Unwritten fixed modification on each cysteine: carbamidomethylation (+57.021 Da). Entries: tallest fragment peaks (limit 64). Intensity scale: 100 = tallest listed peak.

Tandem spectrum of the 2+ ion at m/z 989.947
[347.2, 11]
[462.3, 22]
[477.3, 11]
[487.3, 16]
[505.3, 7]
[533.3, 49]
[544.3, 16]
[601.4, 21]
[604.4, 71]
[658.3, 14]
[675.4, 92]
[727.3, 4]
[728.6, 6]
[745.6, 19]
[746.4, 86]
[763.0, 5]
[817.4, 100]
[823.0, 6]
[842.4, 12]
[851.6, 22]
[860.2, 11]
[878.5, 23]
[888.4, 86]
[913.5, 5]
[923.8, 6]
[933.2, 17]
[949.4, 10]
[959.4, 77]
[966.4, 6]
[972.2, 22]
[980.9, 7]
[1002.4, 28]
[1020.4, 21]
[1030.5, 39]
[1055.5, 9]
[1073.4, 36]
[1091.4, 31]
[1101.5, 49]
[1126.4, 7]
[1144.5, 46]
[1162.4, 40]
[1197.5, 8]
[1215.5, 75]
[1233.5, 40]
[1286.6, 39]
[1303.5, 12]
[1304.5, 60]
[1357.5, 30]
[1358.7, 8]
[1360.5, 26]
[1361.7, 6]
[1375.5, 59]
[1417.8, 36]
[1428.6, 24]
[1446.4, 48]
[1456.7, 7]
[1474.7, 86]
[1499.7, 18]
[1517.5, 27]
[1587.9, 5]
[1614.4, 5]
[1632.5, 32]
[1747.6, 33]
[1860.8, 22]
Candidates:
  GGYGGLGGGSDAAAAAAAAADS[Formyl]GR, probability 0.90
Theoretical neutral mass: 1977.8777 Da; Matched intensity: 94%; Cleavages seen: 20 of 23; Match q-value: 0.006
Peak annotations:
  817.4 y9
  675.4 y7
  746.4 y8
  888.4 y10
  1474.7 y18
  959.4 y11
  1215.5 b16-18
  604.4 y6
  1304.5 b17
  1375.5 b18
  1101.5 y13
  533.3 y5
  1446.4 b19
  1144.5 b15-18
  1162.4 b15
  1233.5 b16
  1030.5 y12
  1286.6 b17-18 or y15-17
  1073.4 b14-18
  1417.8 y17
  1747.6 b22
  1632.5 b21
  1091.4 b14
  1357.5 b18-18
  1002.4 b13-18
  1517.5 b20
  1360.5 y16
  1428.6 b19-18
  878.5 b11
  851.6 y21^2+
  462.3 y4
  1020.4 b13
  601.4 b8-18
  1499.7 b20-18
  933.2 y22^2+
  487.3 b6-18
  544.3 b7-18
  658.3 b9-18 or y7-17
  1303.5 y15
  842.4 y21-18^2+
  860.2 b11-18
  477.3 a6
  347.2 y3
  949.4 b12
  1358.7 b18-18 iso1
  980.9 prec-18^2+
  505.3 b6
  1456.7 y18-18
  823.0 y20^2+
  1361.7 y16 iso1
  923.8 y22-18^2+
  1587.9 y19

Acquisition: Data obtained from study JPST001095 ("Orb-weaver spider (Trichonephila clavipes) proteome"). The sample analysed here came from Trichonephila clavipes. Experimental condition: material: dragline silk. Enzyme: trypsin. Analysis was carried out on LTQ Orbitrap. Fragment tolerance: 0.5 m/z.